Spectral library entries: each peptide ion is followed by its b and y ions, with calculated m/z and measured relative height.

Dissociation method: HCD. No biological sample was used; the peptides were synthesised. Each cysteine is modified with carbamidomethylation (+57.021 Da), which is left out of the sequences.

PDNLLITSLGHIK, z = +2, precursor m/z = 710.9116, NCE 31
147.113;5 = y1|213.087;31 = b2|
260.197;9 = y2|327.130;100 = b3|
397.256;13 = y3|440.214;62 = b4|
454.277;24 = y4|553.298;30 = b5|
567.361;11 = y5|654.393;25 = y6|
662.385;1 = y12++|666.382;6 = b6|
755.441;78 = y7|868.525;94 = y8|
981.609;66 = y9|1094.693;12 = y10|
1161.626;2 = b11|1208.736;13 = y11|
1274.710;1 = b12|1323.763;12 = y12

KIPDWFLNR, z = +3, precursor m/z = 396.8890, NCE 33
175.119;28 = y1|242.186;7 = b2|
289.162;32 = y2|402.246;100 = y3|
454.266;8 = b4|549.314;39 = y4|
640.345;3 = b5|735.394;3 = y5|
850.421;1 = y6

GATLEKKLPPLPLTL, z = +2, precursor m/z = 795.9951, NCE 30
132.102;15 = y1|230.114;35 = b3|
233.150;47 = y2|343.198;7 = b4|
346.234;8 = y3|443.286;100 = y4|
472.240;22 = b5|574.856;18 = b11++|
623.382;30 = b12++|679.924;43 = b13++|
728.430;28 = b7|730.448;28 = b14++|
731.966;7 = y13++|750.476;89 = y7|
841.514;98 = b8|863.560;8 = y8|
991.655;9 = y9|1119.750;13 = y10|
1148.704;53 = b11|1248.793;14 = y11|
1358.841;8 = b13

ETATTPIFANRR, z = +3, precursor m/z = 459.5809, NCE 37
175.119;38 = y1|231.098;3 = b2|
331.220;1 = y2|332.188;10 = y5++|
388.730;11 = y6++|437.256;100 = y7++|
445.263;2 = y3|487.780;31 = y8++|
516.300;11 = y4|538.304;33 = y9++|
573.823;28 = y10++|624.346;6 = y11++|
663.369;13 = y5|776.453;5 = y6|
873.505;7 = y7

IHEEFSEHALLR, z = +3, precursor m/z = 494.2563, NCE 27
175.119;7 = y1|251.150;47 = b2|
288.203;5 = y2|305.195;23 = y5++|
380.193;7 = b3|401.287;14 = y3|
413.233;7 = y7++|472.324;35 = y4|
486.767;21 = y8++|505.222;14 = b8++|
509.235;2 = b4|540.741;7 = b9++|
551.288;16 = y9++|597.283;2 = b10++|
609.383;14 = y5|615.809;100 = y10++|
656.304;2 = b5|684.339;28 = y11++|
738.426;5 = y6|825.458;9 = y7|
872.378;7 = b7|972.526;5 = y8

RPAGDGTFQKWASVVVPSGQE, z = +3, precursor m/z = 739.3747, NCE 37
148.060;40 = y1|276.119;8 = y2|
325.198;4 = b3|333.140;11 = y3|
420.173;9 = y4|497.247;24 = b5|
517.225;100 = y5|616.294;10 = y6|
622.812;13 = b11++|655.316;15 = b7|
658.331;22 = b12++|701.847;8 = b13++|
707.870;19 = y13++|751.381;21 = b14++|
802.384;23 = b8|930.443;62 = b9|
1058.538;21 = b10|1315.654;7 = b12

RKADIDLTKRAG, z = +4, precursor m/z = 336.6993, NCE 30
143.105;4 = b2++|147.076;3 = y2|
178.624;13 = b3++|216.140;3 = y4++|
236.137;29 = b4++|266.664;16 = y5++|
285.203;18 = b2|292.679;10 = b5++|
303.178;46 = y3|323.206;28 = y6++|
350.193;57 = b6++|356.240;14 = b3|
380.719;31 = y7++|406.735;3 = b7++|
431.272;100 = y4|437.261;13 = y8++|
471.267;47 = b4|494.775;10 = y9++|
530.293;2 = y10++|532.320;83 = y5|
584.352;6 = b5|594.341;2 = y11++|
645.404;17 = y6|699.378;41 = b6|
760.431;28 = y7